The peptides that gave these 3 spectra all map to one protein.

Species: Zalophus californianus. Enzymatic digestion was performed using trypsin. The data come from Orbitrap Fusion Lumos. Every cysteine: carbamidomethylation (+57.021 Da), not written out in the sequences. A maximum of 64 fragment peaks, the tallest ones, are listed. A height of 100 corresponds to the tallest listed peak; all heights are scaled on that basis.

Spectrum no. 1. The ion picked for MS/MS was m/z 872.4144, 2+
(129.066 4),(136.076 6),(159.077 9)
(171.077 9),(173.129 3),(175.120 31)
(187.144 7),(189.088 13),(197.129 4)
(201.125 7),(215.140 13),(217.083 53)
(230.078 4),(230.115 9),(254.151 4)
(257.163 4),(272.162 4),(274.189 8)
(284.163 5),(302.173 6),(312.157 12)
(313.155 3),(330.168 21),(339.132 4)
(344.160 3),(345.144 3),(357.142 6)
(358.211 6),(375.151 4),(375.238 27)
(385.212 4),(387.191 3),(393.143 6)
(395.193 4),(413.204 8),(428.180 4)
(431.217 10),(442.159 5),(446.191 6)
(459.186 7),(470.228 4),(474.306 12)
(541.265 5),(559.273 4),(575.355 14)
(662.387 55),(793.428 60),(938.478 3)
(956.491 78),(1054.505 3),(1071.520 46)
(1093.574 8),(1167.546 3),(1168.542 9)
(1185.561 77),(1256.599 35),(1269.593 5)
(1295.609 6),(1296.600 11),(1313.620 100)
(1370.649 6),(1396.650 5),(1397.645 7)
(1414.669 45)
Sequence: TDLTGANDYMSTVTVR
Estimated probability: 0.99
Peak assignments: y1+ +R at 175.120; y2+ +V at 274.189; y3+ +T at 375.238; y4+ +V at 474.306; y5+ +T at 575.355; y6+ +S at 662.387; y7+ +M at 793.428; y8+ +Y at 956.491; y9+ +D at 1071.520; y10+ +N at 1185.561; y11+ +A at 1256.599; y12+ +G at 1313.620; y13+ +T at 1414.669; b2+ +TD at 217.083; b3+ +L at 330.168; b4+ +T at 431.217; b6+ +GA at 559.273; y2-NH3+ at 257.163; y3-NH3+ at 358.211; y8-H2O+ at 938.478; y10-H2O+ at 1167.546; y10-NH3+ at 1168.542; y12-H2O+ at 1295.609; y12-NH3+ at 1296.600; y13-H2O+ at 1396.650; y13-NH3+ at 1397.645; b3-H2O+ at 312.157; b4-H2O+ at 413.204; b5-H2O+ at 470.228; b6-H2O+ at 541.265; a2+ at 189.088; a3+ at 302.173; int(GA) at 129.066; int(TG) at 159.077; int(TV-CO) at 173.129; int(LT-CO) at 187.144; int(LT-H2O) at 197.129; int(TV) at 201.125; int(LT) at 215.140; int(ND) at 230.078; int(TGA) at 230.115; int(LTG-H2O) at 254.151; int(LTG) at 272.162; int(TGAN) at 344.160; int(DLTG) at 387.191; int(NDY) at 393.143; imm(Y) at 136.076

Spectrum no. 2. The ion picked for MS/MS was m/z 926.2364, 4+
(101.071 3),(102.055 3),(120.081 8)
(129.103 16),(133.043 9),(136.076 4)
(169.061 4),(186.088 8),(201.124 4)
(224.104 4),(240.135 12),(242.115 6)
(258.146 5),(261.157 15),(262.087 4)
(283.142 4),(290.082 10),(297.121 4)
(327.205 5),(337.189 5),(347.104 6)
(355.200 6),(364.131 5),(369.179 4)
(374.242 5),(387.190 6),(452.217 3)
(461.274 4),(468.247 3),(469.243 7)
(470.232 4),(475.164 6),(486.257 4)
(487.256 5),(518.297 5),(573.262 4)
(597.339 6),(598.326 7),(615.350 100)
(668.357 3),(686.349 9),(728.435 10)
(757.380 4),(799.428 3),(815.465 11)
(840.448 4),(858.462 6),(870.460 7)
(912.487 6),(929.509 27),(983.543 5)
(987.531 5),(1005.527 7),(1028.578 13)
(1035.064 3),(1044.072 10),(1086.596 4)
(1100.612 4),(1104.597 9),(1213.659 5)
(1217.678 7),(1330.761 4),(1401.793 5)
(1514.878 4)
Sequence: EKEVSLTAFVLIALKEAEDICEGQVNSLPGSINK
Estimated probability: 0.99
Peak assignments: y2+ +NK at 261.157; y3+ +I at 374.242; y4+ +S at 461.274; y5+ +G at 518.297; y6+ +P at 615.350; y7+ +L at 728.435; y8+ +S at 815.465; y9+ +N at 929.509; y10+ +V at 1028.578; y12+ +GQ at 1213.659; b2+ +EK at 258.146; b3+ +E at 387.190; b4+ +V at 486.257; b8+ at 858.462; b9+ +F at 1005.527; b10+ +V at 1104.597; b11+ +L at 1217.678; b12+ +I at 1330.761; b13+ +A at 1401.793; b14+ +L at 1514.878; b19++ at 1044.072; b20++ +I at 1100.612; y1-H2O+ at 129.103; y6-H2O+ at 597.339; y6-NH3+ at 598.326; y9-NH3+ at 912.487; b2-H2O+ at 240.135; b3-H2O+ at 369.179; b4-H2O+ at 468.247; b8-H2O+ at 840.448; b10-H2O+ at 1086.596; b19-H2O++ at 1035.064; a1+ at 102.055; int(GQ) at 186.088; int(SL) at 201.124; int(PGS-H2O) at 224.104; int(PGS) at 242.115; int(CE-CO) at 262.087; int(CE) at 290.082; int(CEG) at 347.104; int(SLPG) at 355.200; int(PGSIN) at 469.243; int(CEGQ) at 475.164; imm(Q) at 101.071; imm(F) at 120.081; imm(C(cam)) at 133.043

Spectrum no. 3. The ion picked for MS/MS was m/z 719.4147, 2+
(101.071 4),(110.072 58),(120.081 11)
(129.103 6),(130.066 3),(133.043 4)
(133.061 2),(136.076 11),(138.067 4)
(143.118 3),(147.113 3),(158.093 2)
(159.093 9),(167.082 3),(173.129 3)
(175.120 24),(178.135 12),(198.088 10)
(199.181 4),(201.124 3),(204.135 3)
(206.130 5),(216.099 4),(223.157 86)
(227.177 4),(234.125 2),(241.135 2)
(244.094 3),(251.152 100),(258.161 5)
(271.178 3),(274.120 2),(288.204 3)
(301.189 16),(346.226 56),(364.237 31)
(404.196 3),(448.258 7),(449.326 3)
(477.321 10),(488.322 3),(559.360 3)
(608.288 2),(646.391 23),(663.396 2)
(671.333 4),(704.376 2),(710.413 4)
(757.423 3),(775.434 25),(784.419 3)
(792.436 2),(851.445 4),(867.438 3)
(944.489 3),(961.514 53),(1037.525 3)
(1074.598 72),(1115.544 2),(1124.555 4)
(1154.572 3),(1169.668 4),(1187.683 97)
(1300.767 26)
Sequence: HLILWESASLLR
Estimated probability: 0.99
Peak assignments: y1+ +R at 175.120; y2+ +L at 288.204; y4+ +SL at 488.322; y5+ +A at 559.360; y6+ +S at 646.391; y7+ +E at 775.434; y8+ +W at 961.514; y9+ +L at 1074.598; y10+ +I at 1187.683; y11+ +L at 1300.767; b2+ +HL at 251.152; b3+ +I at 364.237; b4+ +L at 477.321; b5+ +W at 663.396; b6+ +E at 792.436; y1-NH3+ at 158.093; y2-NH3+ at 271.178; y7-H2O+ at 757.423; y8-NH3+ at 944.489; y10-H2O+ at 1169.668; b3-H2O+ at 346.226; a2+ at 223.157; a4+ at 449.326; precursor-H2O++ at 710.413; int(SL-CO) at 173.129; int(LI-CO) at 199.181; int(SL) at 201.124; int(LI) at 227.177; imm(H) at 110.072; imm(W) at 159.093

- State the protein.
  Complement C3 (C3, A0A6J2C6Z1).